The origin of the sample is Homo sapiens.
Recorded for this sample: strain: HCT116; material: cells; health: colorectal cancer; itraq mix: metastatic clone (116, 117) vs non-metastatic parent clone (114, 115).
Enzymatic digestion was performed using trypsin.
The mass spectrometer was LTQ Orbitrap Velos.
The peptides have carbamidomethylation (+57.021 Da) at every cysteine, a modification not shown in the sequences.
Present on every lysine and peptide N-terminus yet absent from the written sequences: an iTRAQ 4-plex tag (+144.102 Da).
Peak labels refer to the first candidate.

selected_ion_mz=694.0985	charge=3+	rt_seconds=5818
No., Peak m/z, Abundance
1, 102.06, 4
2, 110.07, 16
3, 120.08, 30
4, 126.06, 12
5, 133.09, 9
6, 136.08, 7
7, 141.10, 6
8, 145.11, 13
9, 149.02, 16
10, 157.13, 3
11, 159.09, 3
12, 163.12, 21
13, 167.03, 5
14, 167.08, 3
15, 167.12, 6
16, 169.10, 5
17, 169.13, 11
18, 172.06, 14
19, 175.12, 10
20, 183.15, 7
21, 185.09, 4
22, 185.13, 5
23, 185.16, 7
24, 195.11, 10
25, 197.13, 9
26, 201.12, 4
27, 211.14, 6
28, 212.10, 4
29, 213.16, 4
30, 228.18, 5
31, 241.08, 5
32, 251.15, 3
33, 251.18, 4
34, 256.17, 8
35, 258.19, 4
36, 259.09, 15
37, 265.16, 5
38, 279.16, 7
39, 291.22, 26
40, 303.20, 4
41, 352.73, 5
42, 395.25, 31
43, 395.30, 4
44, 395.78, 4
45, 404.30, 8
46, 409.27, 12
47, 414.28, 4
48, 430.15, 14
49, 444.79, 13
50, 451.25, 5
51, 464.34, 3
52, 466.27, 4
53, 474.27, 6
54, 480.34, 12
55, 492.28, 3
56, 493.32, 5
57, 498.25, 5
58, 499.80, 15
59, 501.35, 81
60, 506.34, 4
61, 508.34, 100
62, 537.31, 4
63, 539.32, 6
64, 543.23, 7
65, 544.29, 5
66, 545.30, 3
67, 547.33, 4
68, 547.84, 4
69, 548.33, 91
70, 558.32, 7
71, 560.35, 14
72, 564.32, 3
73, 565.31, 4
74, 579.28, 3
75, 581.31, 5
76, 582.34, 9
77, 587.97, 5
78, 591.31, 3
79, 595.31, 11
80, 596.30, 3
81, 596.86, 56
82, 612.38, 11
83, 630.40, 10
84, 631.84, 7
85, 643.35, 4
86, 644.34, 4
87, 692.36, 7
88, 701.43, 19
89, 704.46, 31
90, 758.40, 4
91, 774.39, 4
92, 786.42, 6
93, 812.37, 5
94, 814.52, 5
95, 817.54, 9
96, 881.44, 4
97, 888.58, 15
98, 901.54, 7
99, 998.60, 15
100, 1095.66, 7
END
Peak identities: 291.22 [y1] | 404.30 [y2] | 501.35 [y3] | 251.18 [y3(2+)] | 630.40 [y4] | 701.43 [y5] | 814.52 [y6] | 901.54 [y7] | 998.60 [y8] | 499.80 [y8(2+)] | 1095.66 [y9] | 548.33 [y9(2+)] | 596.86 [y10(2+)] | 258.19 [b1] | 395.25 [b2] | 508.34 [b3] | 303.20 [b4(2+)] | 704.46 [b5] | 352.73 [b5(2+)] | 817.54 [b6] | 409.27 [b6(2+)] | 888.58 [b7] | 444.79 [b7(2+)] | 493.32 [b8(2+)] | 612.38 [y4-H2O] | 539.32 [y9-H2O(2+)] | 480.34 [a3] | 141.10 [internal-AP-CO] | 157.13 [internal-IA-CO] | 167.08 [internal-PS-H2O] | 167.12 [internal-PP-CO] | 169.10 [internal-AP] | 169.13 [internal-PV-CO] | 183.15 [internal-IP-CO] | 185.09 [internal-PS] | 185.13 [internal-IA] | 185.16 [internal-VI-CO] | 195.11 [internal-PP] | 197.13 [internal-PV] | 201.12 [internal-SL] | 211.14 [internal-IP] | 213.16 [internal-VI] | 251.15 [internal-HI] | 466.27 [internal-PPSLA] | 492.28 [internal-PPPSL] | 498.25 [internal-PSLAE] | 595.31 [internal-PPSLAE] | 102.06 [imm E] | 110.07 [imm H] | 145.11 [cleaved tag] | 596.30 [internal-PPSLAE isotope]
Peptide: LHIPVIAPPPSLAEPLK
ID confidence: 0.99
Other candidates: -
Modifications: only the fixed ones | Error: +1.8 ppm | Protein: Ankyrin repeat domain-containing protein 11 (ANKRD11, Q6UB99) | Taxon: Homo sapiens